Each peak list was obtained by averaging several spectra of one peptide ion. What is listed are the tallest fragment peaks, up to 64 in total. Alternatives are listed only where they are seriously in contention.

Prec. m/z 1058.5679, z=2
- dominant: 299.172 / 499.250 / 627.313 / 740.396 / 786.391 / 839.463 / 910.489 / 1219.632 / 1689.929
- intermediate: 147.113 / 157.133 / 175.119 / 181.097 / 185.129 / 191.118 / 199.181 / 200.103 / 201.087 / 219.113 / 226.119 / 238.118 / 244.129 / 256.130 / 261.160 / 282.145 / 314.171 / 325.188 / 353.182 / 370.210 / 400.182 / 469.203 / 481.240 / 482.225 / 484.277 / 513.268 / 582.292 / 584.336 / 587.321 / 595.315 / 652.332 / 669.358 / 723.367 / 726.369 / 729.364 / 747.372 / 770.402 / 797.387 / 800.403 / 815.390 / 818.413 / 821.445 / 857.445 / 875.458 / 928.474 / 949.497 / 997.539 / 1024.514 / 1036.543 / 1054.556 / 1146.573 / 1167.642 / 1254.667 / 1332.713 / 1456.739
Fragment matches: 949.497 (y10), 200.103 (b2 +QA), 299.172 (b3 +V), 370.210 (b4 +A), 499.250 (b5 +E), 669.358 (b7 +IG), 740.396 (b8 +A), 839.463 (b9 +V), 997.539 (b11 +AS), 1054.556 (b12 +G), 1167.642 (b13 +I), 1254.667 (b14 +S), 185.129 (y2-H2O), 282.145 (b3-NH3), 353.182 (b4-NH3), 481.240 (b5-H2O), 482.225 (b5-NH3), 595.315 (b6-NH3), 652.332 (b7-NH3), 723.367 (b8-NH3), 821.445 (b9-H2O), 1036.543 (b12-H2O), 191.118 (int FA-CO), 201.087 (int AE), 219.113 (int FA), 238.118 (int GPT-H2O), 256.130 (int GPT), 261.160 (int LF), 314.171 (int AEI)
Assignment: QAVAEIGAVASGISGSGPTLFAL
Assignment confidence: 99%
Modifications: none
Elemental formula: C94H154N24O31
Matched intensity: 50%
Bond coverage: 11 of 22
Organism: Escherichia coli
Order taken from the database: Q1-A2, I6-G7, A10-S11, G15-L23

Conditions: The origin of the sample is Escherichia coli. MS2 fragmentation method: HCD.